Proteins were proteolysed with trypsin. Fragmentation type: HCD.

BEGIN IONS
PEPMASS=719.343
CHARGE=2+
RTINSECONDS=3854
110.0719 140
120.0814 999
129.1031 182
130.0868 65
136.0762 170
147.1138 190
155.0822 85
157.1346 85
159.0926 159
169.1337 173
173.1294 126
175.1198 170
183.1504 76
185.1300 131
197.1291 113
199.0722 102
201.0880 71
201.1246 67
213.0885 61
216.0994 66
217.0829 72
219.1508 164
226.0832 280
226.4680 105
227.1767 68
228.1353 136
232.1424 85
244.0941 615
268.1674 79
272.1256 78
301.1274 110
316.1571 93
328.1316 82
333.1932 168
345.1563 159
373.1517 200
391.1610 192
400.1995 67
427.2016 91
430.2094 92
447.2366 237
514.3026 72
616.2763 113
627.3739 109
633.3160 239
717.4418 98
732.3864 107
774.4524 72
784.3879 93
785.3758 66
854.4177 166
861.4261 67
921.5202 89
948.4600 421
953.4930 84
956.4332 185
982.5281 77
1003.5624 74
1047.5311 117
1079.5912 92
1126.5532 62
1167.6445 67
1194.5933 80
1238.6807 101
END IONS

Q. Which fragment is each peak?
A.
- y_1, 147.1138
- y_2, 333.1932
- y_3, 447.2366
- y_4, 633.3160
- y_5, 732.3864
- y_6, 861.4261
- y_7, 948.4600
- y_8, 1047.5311
- y_9, 1194.5933
- b_2, 244.0941
- b_3, 391.1610
- y_1-H2O, 129.1031
- y_1-NH3, 130.0868
- y_3-NH3, 430.2094
- b_2-H2O, 226.0832
- b_3-H2O, 373.1517
- a_2, 216.0994
- int SE-H2O, 199.0722
- int SE, 217.0829
- int VWN, 400.1995
- imm F, 120.0814
- imm W, 159.0926

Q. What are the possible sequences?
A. ENFVSEVWNWK (prob. 0.99)

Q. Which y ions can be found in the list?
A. y1, y2, y3, y4, y5, y6, y7, y8 and y9.